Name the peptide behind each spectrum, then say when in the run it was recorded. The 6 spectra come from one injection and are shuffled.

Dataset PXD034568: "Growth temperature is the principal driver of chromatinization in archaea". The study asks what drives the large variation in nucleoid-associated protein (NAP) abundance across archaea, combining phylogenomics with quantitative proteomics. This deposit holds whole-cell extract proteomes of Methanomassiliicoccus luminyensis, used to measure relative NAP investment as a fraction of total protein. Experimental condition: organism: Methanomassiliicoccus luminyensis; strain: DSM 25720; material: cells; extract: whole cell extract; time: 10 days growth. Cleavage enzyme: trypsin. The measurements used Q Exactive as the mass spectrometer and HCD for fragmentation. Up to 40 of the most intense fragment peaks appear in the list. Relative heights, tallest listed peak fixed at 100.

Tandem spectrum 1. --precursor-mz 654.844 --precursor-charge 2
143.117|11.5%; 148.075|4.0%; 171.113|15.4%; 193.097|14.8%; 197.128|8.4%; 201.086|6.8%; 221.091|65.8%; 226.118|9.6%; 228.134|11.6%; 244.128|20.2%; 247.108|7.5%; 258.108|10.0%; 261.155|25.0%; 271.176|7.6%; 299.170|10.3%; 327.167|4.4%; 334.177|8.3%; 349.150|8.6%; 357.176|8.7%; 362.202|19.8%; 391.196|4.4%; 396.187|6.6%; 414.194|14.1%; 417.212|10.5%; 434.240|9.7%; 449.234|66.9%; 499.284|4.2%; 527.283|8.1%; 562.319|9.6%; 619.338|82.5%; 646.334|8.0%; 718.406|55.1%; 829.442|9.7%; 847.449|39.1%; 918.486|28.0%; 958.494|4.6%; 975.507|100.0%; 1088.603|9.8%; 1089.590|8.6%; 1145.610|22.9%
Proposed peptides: {"YGLGAEVGISTNK": "99%"}
Fragment assignments: int(GL-CO) 143.117; int(GL) 171.113; a2 193.097; int(AE) 201.086; b2 221.091; int(GLG) 228.134; y2-NH3 244.128; int(GAE) 258.108; y2 261.155; int(GLGA) 299.170; b3 334.177; int(GAEV) 357.176; y3 362.202; b4 391.196; y4 449.234; y5 562.319; y6 619.338; precursor-NH3^2+ 646.334; y7 718.406; y8-H2O 829.442; y8 847.449; y9 918.486; y10 975.507; y12 1145.610
Retention time: 82.6 min

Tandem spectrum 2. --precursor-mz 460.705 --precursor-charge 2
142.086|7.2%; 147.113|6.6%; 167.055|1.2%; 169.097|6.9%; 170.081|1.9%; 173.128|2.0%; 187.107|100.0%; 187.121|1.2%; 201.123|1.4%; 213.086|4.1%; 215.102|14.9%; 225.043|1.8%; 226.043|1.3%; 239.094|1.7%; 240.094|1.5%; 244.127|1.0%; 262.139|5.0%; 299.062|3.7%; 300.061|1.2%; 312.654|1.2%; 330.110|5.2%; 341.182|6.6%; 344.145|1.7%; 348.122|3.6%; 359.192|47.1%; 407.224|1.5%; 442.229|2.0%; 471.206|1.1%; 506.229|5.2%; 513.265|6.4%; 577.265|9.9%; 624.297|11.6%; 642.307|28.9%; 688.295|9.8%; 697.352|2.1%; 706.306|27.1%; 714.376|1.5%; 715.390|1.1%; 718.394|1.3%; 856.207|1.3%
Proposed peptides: {"DVEAM(ox)PDK": "99%"}
Fragment assignments: y1 147.113; a2 187.107; int(PD) 213.086; b2 215.102; y2-H2O 244.127; y2 262.139; int(EAM(ox)-H2O) 330.110; y3-H2O 341.182; b3 344.145; int(EAM(ox)) 348.122; y3 359.192; y4-CH4SO 442.229; y4 506.229; y5-CH4SO 513.265; y5 577.265; y6-CH4SO 642.307; y6-H2O 688.295; y6 706.306
Retention time: 34.8 min

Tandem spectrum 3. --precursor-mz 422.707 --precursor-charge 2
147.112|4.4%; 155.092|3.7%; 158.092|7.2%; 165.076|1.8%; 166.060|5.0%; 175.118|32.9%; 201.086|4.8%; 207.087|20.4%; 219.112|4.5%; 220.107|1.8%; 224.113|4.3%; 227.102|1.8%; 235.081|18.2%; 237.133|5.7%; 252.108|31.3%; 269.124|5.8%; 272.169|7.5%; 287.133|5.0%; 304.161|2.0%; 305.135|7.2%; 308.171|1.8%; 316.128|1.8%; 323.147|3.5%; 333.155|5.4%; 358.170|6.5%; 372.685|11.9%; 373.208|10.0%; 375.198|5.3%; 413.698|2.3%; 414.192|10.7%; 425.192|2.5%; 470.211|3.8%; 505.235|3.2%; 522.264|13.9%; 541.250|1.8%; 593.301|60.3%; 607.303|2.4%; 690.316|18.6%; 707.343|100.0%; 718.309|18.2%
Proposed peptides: {"HNAFAER": "99%"}
Fragment assignments: y1-NH3 158.092; y1 175.118; int(AE) 201.086; int(AF) 219.112; a2 224.113; b2-NH3 235.081; b2 252.108; y2-NH3 287.133; y2 304.161; b3-H2O 305.135; b3 323.147; int(NAF) 333.155; y3-NH3 358.170; y3 375.198; precursor-H2O^2+ 413.698; precursor-NH3^2+ 414.192; b4 470.211; y4-NH3 505.235; y4 522.264; b5 541.250; y5 593.301; y6-NH3 690.316; y6 707.343
Retention time: 33.3 min

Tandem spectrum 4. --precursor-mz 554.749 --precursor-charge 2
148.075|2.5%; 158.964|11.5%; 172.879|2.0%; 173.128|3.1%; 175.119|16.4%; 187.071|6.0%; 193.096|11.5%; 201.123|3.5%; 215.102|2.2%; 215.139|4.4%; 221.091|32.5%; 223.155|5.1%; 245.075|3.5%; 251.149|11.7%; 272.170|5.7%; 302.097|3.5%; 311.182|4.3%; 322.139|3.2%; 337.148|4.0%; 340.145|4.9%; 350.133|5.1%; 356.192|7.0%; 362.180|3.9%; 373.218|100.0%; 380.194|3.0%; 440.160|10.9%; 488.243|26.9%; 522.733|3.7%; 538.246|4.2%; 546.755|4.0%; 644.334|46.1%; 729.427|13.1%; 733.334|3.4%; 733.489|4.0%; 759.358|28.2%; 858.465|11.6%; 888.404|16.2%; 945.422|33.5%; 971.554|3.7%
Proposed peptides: {"YGEDGVDPTR": "99%"}
Fragment assignments: y1 175.119; int(GE) 187.071; a2 193.096; int(VD) 215.102; b2 221.091; int(ED) 245.075; int(GED) 302.097; a3 322.139; b3 350.133; y3-NH3 356.192; y3 373.218; y4 488.243; y6 644.334; y7 759.358; y8 888.404; y9 945.422
Retention time: 52.5 min

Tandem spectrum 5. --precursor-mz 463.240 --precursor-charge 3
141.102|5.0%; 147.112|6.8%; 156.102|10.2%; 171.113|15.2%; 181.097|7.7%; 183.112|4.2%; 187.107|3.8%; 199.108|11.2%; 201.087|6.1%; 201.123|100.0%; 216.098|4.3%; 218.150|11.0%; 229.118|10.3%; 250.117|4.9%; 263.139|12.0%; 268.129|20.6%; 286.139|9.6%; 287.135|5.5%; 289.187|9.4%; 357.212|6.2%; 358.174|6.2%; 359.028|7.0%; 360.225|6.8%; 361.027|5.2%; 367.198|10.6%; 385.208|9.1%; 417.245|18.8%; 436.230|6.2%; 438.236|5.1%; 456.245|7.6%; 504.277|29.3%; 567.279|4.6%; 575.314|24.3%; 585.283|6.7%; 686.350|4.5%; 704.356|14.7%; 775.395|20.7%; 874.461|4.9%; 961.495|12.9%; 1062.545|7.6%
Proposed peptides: {"DIPTSVAEASGAAAK": "99%"}
Fragment assignments: y1 147.112; int(VA) 171.113; int(PT-H2O) 181.097; int(SV) 187.107; int(PT) 199.108; int(AE) 201.087; a2 201.123; int(ASG) 216.098; y2 218.150; b2 229.118; int(PTS-H2O) 268.129; int(PTS) 286.139; int(ASGA) 287.135; y3 289.187; y4 360.225; int(PTSV) 385.208; y5 417.245; int(PTSVA) 456.245; y6 504.277; y7 575.314; y8-H2O 686.350; y8 704.356; y9 775.395; y10 874.461; y11 961.495; y12 1062.545
Retention time: 85.7 min

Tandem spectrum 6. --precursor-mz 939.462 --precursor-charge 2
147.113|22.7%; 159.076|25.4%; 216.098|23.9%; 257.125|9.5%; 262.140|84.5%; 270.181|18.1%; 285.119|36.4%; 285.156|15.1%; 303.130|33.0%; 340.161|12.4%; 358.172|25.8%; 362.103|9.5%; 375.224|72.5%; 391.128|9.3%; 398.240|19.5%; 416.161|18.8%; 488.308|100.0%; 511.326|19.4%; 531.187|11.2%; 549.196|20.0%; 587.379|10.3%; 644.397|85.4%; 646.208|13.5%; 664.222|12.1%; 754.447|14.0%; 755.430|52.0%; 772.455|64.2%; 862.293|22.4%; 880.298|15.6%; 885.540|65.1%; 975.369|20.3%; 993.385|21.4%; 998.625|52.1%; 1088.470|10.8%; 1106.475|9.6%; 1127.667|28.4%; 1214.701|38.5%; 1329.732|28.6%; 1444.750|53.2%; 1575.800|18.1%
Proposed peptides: {"TGGSMDDSELIQGVIIDK": "99%"}
Fragment assignments: y1 147.113; b2 159.076; b3 216.098; y2 262.140; int(GVI) 270.181; b4-H2O 285.119; int(QGV) 285.156; b4 303.130; int(MDD) 362.103; y3 375.224; int(GSMD) 391.128; int(IQGV) 398.240; b5-H2O 416.161; y4 488.308; b6-H2O 531.187; b6 549.196; y5 587.379; y6 644.397; b7-H2O 646.208; b7 664.222; y7-H2O 754.447; y7-NH3 755.430; y7 772.455; b9-H2O 862.293; b9 880.298; y8 885.540; b10-H2O 975.369; b10 993.385; y9 998.625; b11 1106.475; y10 1127.667; y11 1214.701; y12 1329.732; y13 1444.750; y14 1575.800
Retention time: 122.6 min